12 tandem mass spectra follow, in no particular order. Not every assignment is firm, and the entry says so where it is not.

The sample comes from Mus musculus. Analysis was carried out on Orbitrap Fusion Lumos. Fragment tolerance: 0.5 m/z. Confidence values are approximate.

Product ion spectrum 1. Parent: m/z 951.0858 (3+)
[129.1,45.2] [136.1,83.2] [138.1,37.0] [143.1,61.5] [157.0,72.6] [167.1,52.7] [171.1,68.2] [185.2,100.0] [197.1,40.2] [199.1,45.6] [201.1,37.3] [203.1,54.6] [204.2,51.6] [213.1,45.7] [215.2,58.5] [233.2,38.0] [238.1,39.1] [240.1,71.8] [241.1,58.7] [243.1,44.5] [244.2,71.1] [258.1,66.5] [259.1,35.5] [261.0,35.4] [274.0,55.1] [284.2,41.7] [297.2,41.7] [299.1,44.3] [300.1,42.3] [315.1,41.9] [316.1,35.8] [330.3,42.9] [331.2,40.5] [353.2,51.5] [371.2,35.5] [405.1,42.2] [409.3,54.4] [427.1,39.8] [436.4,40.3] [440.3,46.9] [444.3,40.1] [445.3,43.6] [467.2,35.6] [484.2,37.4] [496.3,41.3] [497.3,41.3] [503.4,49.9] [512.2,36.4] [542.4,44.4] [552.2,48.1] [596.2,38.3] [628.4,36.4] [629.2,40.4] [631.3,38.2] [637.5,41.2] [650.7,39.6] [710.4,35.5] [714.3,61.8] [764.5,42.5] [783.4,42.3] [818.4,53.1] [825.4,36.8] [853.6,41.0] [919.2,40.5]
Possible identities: unidentified
Precursor neutral mass: 2850.236 Da

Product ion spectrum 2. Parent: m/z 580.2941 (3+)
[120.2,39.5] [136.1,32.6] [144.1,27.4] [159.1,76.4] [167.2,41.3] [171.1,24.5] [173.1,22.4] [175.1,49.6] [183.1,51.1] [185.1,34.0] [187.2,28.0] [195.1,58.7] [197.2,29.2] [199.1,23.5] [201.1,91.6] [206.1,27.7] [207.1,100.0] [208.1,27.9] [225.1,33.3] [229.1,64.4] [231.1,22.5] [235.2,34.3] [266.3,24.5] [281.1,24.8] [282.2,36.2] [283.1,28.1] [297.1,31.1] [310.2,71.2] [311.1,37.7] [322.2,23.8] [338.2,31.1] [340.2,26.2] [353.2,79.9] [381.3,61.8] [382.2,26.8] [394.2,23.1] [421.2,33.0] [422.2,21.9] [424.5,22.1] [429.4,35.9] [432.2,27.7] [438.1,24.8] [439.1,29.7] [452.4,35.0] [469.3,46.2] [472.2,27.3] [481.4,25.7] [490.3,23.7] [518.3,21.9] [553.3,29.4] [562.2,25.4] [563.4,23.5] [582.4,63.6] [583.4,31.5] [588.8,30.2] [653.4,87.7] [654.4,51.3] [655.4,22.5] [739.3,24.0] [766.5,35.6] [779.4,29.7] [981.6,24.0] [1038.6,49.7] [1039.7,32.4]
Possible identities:
  LSPVS[+79.9663]HGNTIALFFR 55%
  LS[+79.9663]PVSHGNTIALFFR 45%
The site of the modification is ambiguous.
Protein's organism: Mus musculus
Precursor neutral mass: 1737.860 Da
What each peak is (top candidate):
120.2: F immonium
173.1: a2
175.1: y1
183.1: b2-H2O
201.1: b2
235.2: y3(2+)
322.2: y2
469.3: y3
582.4: y4
583.4: y4+i
588.8: y10(2+)
653.4: y5
766.5: y6
981.6: y8
1038.6: y9
1039.7: y9+i

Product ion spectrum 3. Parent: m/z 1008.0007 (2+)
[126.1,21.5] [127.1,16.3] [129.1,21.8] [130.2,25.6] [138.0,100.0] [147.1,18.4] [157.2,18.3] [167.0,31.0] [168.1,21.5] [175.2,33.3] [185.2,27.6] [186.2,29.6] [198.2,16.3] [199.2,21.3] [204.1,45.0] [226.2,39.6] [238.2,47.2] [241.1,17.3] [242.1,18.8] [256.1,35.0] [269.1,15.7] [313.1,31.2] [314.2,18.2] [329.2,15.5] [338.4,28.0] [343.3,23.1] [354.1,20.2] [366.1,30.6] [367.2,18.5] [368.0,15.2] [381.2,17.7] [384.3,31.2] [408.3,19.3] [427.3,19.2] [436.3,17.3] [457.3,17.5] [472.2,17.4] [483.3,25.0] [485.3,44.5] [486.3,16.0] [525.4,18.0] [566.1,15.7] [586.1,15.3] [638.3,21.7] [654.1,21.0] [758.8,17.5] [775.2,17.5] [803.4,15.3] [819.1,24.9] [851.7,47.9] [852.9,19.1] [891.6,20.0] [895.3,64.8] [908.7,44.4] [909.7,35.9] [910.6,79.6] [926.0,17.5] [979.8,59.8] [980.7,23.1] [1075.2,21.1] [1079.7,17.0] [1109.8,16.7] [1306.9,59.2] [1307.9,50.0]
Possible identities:
  GAPSASAS[+79.9663]PTEAGPLRPQIK 95%
Modifications: phosphorylation on S8
Protein's organism: Mus musculus
Precursor neutral mass: 2013.987 Da
What each peak is:
129.1: b2
130.2: y1-NH3
147.1: y1
198.2: a3
226.2: b3
242.1: y2-H2O
313.1: b4
366.1: b5-H2O
384.3: b5
485.3: y4
486.3: y4+i
654.1: y12(2+)
851.7: y7
852.9: y7+i
891.6: y8-NH3
895.3: y18-H3PO4(2+) or y17(2+)
908.7: y8
979.8: y9
980.7: y9+i
1306.9: y12
1307.9: y12+i

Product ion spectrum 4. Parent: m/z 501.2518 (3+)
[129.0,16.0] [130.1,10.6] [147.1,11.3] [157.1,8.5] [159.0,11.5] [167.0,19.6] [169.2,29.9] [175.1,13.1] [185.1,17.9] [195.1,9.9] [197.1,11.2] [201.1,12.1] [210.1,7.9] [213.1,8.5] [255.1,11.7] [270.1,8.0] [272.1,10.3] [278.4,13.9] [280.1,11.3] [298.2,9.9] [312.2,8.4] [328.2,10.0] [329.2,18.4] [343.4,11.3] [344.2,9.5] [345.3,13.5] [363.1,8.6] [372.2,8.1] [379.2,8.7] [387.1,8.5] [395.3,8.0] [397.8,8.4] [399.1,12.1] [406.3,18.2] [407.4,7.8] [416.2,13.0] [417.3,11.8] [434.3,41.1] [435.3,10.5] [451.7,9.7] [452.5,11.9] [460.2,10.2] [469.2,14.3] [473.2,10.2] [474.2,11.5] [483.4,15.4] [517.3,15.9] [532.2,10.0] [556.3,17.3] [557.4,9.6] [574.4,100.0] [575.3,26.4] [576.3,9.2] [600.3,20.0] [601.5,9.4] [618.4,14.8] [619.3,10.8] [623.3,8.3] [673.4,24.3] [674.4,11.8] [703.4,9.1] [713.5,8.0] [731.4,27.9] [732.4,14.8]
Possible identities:
  ASPPVPS[+79.9663]LVGTSGPR 80%
  AS[+79.9663]PPVPSLVGTSGPR 20%
The site of the modification is ambiguous.
Protein's organism: Mus musculus
Precursor neutral mass: 1500.734 Da
What each peak is (top candidate):
159.0: b2
175.1: y1
272.1: y2
329.2: y3
416.2: y4
434.3: b5-H2O
435.3: b5-H2O+i
517.3: y5
574.4: y6
673.4: y7
674.4: y7+i

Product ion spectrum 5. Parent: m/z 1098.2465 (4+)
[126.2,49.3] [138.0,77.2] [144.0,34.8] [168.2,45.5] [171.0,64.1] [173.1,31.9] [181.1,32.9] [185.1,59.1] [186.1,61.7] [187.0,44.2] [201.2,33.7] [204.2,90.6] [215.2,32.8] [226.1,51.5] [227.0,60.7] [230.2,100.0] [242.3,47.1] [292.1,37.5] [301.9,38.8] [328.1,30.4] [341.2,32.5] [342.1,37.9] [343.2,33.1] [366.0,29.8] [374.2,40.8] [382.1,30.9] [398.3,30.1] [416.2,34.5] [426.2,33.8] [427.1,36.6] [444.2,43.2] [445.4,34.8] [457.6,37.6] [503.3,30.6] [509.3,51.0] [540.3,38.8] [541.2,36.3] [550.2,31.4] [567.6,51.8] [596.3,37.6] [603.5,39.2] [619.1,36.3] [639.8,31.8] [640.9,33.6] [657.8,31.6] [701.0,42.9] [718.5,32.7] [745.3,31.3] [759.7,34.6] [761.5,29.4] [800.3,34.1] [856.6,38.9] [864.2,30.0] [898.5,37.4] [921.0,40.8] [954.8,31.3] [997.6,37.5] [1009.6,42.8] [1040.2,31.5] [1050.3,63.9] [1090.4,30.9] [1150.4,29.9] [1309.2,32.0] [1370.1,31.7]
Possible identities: no peptide assigned
Precursor neutral mass: 4388.957 Da

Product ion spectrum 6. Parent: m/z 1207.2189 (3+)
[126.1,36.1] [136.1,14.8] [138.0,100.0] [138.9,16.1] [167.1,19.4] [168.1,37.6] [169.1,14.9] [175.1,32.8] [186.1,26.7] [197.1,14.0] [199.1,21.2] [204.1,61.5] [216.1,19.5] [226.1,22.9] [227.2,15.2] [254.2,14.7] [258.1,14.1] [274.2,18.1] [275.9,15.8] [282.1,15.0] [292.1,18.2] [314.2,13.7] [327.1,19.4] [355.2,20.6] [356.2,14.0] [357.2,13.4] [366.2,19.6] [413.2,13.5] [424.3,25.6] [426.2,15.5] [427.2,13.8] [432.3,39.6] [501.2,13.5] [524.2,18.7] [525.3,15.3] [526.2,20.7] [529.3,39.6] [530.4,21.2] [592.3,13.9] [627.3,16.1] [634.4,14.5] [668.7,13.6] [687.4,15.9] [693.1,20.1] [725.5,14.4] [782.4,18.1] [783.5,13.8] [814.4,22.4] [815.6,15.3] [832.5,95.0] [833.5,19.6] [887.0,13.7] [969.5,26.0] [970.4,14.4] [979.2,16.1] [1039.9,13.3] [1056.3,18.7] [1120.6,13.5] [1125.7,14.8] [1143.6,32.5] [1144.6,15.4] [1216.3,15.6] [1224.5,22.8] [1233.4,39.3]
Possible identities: unassigned
Precursor neutral mass: 3618.635 Da

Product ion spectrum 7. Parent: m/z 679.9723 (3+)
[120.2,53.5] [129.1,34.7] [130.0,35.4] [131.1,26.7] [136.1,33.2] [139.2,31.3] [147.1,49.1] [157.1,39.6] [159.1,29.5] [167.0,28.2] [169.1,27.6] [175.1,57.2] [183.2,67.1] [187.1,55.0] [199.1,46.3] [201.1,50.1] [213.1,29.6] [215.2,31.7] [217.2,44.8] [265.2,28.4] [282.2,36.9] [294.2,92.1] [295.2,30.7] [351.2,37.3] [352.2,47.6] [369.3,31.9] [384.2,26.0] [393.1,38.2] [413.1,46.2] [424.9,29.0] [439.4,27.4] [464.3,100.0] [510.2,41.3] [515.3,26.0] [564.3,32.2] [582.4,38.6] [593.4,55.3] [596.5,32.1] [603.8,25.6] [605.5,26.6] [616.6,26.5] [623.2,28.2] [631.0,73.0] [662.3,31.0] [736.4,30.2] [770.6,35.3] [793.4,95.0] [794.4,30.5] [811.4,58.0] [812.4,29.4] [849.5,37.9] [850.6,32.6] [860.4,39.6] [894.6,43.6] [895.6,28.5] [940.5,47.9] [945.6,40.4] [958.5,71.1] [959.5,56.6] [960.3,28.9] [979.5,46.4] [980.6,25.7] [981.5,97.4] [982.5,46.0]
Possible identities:
  TPS[+79.9663]PSFGGFVSTLSEASMR 65%
  TPSPS[+79.9663]FGGFVSTLSEASMR 15%
  T[+79.9663]PSPSFGGFVSTLSEASMR 15%
The site of the modification is ambiguous.
Protein's organism: Mus musculus
Precursor neutral mass: 2036.895 Da
What each peak is (top candidate):
120.2: F immonium
175.1: y1
199.1: b2
393.1: y3
464.3: y4
593.4: y5
605.5: y11-H2O(2+)
623.2: b12(2+)
631.0: b13-H3PO4(2+)
793.4: y7
794.4: y7+i
811.4: b8
812.4: b8+i
981.5: y9
982.5: y9+i

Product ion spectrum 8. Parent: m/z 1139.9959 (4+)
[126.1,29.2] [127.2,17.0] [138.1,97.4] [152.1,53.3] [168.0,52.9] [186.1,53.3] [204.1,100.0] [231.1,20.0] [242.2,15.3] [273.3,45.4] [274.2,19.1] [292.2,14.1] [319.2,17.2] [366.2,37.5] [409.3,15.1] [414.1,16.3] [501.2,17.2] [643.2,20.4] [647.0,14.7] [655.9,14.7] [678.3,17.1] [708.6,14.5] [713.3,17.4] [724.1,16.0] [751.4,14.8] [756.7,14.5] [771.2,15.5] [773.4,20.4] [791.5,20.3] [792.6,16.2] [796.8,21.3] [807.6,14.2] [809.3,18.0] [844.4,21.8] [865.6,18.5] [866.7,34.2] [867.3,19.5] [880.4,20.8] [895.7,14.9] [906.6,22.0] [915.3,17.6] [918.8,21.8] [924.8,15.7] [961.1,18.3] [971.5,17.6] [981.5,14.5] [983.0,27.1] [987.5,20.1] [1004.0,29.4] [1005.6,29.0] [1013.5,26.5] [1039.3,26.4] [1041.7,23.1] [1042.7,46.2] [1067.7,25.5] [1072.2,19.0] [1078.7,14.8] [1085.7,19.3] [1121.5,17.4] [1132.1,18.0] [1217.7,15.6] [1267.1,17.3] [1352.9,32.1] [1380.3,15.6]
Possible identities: none found
Precursor neutral mass: 4555.954 Da

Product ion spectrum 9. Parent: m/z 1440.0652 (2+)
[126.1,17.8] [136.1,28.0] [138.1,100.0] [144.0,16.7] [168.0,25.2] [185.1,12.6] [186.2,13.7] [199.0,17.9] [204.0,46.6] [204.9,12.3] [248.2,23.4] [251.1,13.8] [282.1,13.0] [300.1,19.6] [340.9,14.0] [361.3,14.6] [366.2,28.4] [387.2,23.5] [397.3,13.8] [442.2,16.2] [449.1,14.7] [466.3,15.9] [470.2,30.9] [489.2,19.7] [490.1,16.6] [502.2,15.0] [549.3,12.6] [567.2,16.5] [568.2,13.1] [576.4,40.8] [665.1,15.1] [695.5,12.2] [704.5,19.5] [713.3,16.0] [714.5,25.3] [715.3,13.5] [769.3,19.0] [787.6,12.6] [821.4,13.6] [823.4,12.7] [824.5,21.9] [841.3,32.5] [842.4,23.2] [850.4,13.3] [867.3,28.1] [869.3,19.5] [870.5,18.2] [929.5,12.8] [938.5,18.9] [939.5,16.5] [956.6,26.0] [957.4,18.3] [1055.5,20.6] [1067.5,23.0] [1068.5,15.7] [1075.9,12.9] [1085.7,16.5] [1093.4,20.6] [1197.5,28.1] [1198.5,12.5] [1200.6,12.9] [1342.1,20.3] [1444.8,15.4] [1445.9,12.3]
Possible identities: not identified
Precursor neutral mass: 2878.116 Da

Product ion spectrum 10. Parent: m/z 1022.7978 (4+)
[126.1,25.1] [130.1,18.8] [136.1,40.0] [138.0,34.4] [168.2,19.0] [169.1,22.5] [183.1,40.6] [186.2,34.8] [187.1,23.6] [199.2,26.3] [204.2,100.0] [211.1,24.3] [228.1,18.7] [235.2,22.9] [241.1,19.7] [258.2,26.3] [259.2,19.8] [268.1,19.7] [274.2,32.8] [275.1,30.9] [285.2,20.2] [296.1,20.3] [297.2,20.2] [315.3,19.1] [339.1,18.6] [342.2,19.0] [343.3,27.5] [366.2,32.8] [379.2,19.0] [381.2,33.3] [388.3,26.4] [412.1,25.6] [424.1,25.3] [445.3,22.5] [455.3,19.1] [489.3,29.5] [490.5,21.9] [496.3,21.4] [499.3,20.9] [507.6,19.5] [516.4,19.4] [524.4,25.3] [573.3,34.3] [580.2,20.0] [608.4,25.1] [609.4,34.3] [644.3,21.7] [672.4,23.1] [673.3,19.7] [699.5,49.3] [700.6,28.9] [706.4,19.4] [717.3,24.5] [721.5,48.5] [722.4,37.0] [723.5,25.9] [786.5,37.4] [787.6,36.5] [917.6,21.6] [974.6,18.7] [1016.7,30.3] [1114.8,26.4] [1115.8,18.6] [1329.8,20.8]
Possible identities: unknown
Precursor neutral mass: 4087.162 Da

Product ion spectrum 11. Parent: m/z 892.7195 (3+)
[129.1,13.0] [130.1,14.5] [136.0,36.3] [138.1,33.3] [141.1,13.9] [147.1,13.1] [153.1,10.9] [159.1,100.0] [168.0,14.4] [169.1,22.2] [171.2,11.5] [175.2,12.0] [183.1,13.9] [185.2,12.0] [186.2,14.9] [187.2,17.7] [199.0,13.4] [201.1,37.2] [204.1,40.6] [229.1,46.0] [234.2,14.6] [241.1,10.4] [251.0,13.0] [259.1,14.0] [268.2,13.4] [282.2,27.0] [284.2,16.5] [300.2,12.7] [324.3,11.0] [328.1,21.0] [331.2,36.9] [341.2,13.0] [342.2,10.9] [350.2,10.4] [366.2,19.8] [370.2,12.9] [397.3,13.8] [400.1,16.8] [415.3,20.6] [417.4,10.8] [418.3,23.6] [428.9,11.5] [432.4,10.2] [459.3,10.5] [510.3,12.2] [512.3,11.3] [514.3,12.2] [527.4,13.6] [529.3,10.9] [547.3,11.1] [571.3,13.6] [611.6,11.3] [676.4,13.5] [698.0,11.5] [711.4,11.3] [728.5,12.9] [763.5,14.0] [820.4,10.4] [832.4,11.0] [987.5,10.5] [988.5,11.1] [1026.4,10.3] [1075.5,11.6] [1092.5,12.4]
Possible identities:
  DLWPMVSPEDTQSLS[+79.9663]FSEESPSK 60%
  DLWPMVS[+79.9663]PEDTQSLSFSEESPSK 20%
  DLWPMVSPEDTQS[+79.9663]LSFSEESPSK 15%
The site of the modification is ambiguous.
Protein's organism: Mus musculus
Precursor neutral mass: 2675.137 Da
What each peak is (top candidate):
147.1: y1
159.1: W immonium
201.1: a2
229.1: b2
234.2: y2
331.2: y3
415.3: b3
418.3: y4
512.3: b4
529.3: y5-H2O
547.3: y5
676.4: y6
763.5: y7
1092.5: y10-H3PO4

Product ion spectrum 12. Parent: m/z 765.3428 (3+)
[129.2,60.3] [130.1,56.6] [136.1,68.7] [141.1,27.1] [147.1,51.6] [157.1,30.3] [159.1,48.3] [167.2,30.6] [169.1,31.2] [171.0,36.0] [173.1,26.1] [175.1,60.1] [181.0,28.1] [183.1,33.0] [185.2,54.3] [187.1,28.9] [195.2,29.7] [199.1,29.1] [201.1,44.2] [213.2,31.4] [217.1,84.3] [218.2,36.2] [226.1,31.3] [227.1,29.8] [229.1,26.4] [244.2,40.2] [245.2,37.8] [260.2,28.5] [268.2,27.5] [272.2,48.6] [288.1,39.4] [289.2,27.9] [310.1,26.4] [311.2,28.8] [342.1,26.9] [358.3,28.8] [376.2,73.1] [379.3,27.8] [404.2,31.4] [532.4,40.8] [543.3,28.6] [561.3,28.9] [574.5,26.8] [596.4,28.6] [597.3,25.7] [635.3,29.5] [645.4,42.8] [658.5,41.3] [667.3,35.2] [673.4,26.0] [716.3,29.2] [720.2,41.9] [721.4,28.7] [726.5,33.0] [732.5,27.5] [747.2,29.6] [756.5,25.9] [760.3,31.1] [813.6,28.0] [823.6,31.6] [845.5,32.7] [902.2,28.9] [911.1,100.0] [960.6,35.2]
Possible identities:
  MPFPVNHGAS[+79.9663]SEDSLLQDAAK 65%
  MPFPVNHGASS[+79.9663]EDSLLQDAAK 30%
The site of the modification is ambiguous.
Protein's organism: Mus musculus
Precursor neutral mass: 2293.007 Da
What each peak is (top candidate):
147.1: y1
201.1: a2
218.2: y2
229.1: b2
289.2: y3
376.2: b3
404.2: y4
532.4: y5
645.4: y6
845.5: y8
960.6: y9